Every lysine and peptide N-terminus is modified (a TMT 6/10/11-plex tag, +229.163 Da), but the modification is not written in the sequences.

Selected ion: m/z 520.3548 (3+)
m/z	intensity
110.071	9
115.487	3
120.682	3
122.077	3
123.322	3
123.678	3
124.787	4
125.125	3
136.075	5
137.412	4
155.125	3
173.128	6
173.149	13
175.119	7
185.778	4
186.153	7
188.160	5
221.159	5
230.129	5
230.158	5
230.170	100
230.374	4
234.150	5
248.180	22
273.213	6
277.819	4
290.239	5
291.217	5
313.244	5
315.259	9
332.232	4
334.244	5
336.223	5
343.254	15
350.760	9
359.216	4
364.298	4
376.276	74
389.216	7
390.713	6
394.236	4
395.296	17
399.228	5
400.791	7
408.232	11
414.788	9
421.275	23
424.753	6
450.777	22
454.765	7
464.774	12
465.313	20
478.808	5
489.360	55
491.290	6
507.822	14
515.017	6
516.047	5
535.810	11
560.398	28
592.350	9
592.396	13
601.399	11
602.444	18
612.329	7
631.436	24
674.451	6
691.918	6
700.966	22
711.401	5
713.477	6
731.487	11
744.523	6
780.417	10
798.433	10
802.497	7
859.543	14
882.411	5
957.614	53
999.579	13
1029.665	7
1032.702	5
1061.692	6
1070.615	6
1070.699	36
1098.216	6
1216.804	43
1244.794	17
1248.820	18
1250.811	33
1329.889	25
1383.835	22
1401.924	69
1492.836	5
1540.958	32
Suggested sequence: IKQEIIK
Match confidence: firm
Modified residues: only the fixed ones
Formula: C64[13C]12H134N13[15N]3O17
Error: -0.1 ppm
Cleavages seen: 6 of 6
From protein: Vacuolar protein sorting-associated protein 53 homolog (VPS53, A0A8C0NJH5)
Neutral mass: 1558.043 Da
Order not shown by the fragments: none
Peak assignments: 230.170 [tag ion], 315.259 [a1+], 343.254 [b1+], 350.760 [b2++], 376.276 [y1+], 414.788 [b3++], 421.275 [y5-H2O++], 489.360 [y2+], 592.396 [b6++], 602.444 [y3+], 713.477 [y4-H2O+], 731.487 [y4+], 859.543 [y5+], 957.614 [b4+], 1070.699 [b5+], 1216.804 [y6+]

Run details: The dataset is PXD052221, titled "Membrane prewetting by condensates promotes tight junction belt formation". The sample under study is from Canis lupus familiaris. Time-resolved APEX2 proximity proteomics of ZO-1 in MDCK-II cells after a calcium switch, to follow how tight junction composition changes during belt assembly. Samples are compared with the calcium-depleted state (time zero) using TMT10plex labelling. APEX2 biotin-phenol labelling, SP3 digestion with trypsin, TMT10plex labelling, high-pH fractionation into 6 fractions, nanoLC on Orbitrap Fusion Lumos, data-dependent acquisition. Sample details: strain: MDCK-II. enzyme=trypsin. MS used: Orbitrap Fusion Lumos.